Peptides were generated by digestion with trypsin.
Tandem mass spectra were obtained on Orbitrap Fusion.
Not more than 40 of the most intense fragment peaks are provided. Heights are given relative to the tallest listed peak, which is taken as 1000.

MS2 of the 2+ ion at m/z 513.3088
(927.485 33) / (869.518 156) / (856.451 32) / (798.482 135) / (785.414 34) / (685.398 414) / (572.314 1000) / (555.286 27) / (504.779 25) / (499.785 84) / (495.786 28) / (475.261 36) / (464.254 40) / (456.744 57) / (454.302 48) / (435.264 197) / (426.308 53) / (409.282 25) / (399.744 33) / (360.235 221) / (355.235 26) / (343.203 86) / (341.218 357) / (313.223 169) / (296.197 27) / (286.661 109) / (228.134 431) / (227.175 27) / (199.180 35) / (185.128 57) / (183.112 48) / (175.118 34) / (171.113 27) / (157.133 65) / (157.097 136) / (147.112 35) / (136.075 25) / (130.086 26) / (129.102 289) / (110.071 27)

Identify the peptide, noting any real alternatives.
GVAIIPDKGR - 99%

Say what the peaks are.
- y(5), 572.314
- b(3), 228.134
- y(6), 685.398
- b(4), 341.218
- a(2), 129.102
- y(3), 360.235
- y(8)^2, 435.264
- a(4), 313.223
- y(8), 869.518
- b(2), 157.097
- y(7), 798.482
- y(5)^2, 286.661
- y(6)^2, 343.203
- AI-28 internal, 157.133
- AI internal, 185.128
- a(5), 426.308
- b(5), 454.302
- y(4), 475.261
- II-28 internal, 199.180
- y(1), 175.118
- y(7)^2, 399.744
- y(5)-17, 555.286
- II internal, 227.175
- VA internal, 171.113

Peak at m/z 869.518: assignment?
The peak at m/z 869.518 is assigned to y(8), which represents the last 8 residues (AIIPDKGR), charge 1+.

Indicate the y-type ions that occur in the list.
y1, y3, y4, y5, y6, y7 and y8.

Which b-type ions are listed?
b2, b3, b4 and b5.

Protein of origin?
PTS system, glucose subfamily, IIA component (ptbA, C0D229, [Clostridium] asparagiforme), residues 44 to 53.